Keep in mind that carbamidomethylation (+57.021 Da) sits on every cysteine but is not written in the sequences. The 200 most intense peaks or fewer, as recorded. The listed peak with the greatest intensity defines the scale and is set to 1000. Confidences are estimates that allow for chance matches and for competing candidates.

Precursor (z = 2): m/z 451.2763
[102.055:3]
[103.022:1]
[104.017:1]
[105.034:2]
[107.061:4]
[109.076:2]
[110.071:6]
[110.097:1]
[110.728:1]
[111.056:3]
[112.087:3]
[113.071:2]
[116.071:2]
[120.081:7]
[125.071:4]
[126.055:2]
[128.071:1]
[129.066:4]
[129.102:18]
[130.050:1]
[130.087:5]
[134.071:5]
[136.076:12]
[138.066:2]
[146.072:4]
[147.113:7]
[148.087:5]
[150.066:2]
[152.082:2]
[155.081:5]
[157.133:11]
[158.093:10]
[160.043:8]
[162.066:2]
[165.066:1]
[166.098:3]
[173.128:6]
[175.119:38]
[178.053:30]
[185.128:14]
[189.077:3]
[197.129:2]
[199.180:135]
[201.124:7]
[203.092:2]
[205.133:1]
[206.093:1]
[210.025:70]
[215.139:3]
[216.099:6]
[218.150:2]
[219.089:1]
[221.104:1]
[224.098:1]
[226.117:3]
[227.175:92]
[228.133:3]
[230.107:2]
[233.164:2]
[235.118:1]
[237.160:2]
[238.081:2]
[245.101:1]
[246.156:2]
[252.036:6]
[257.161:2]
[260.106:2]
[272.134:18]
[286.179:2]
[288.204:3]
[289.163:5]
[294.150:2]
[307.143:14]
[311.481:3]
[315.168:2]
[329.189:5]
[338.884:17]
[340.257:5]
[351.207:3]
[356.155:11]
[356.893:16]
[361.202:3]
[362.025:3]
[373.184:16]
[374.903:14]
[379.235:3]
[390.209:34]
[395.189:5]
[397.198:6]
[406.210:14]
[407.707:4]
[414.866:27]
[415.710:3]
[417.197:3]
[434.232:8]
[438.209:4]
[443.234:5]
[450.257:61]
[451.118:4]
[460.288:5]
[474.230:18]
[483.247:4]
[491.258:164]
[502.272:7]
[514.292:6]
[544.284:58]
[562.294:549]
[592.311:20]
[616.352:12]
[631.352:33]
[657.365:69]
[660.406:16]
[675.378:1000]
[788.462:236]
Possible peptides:
  ILIATTNR, 99%
Modifications: none | Theoretical neutral mass: 900.5393 Da | Error: -1.4 ppm | From protein: 3-beta hydroxysteroid dehydrogenase/isomerase domain-containing protein (CHLRE_12g518650v5, A8J664) | Location: 337-344 | Taxon: Chlamydomonas reinhardtii | Order not shown by the fragments: none
Fragment annotation: immonium R-NH3 = 112.087, internal IA-CO = 157.133, y1-NH3 = 158.093, y1 = 175.119, internal IA = 185.128, a2 = 199.180, internal TN = 216.099, b2 = 227.175, y2-NH3 = 272.134, y2 = 289.163, y6-H2O^2 = 329.189, b3 = 340.257, y3-NH3 = 373.184, y3 = 390.209, y4-NH3 = 474.230, y4 = 491.258, y5-H2O = 544.284, y5 = 562.294, y6-H2O = 657.365, y6 = 675.378, y7 = 788.462

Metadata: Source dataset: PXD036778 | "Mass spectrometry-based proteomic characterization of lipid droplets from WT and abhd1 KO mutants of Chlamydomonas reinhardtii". Species sampled: Chlamydomonas reinhardtii. Lipid droplets isolated by sucrose gradient flotation from French-press lysed N-starved cells, detergent and salt washed, trypsin digested, nanoLC-MS/MS on Q Exactive HF, label-free. Sample details: material: isolated lipid droplets; treatment: nitrogen starvation; genotype: abhd1-1 knockout. Digest: trypsin. The spectra were recorded on Q Exactive HF.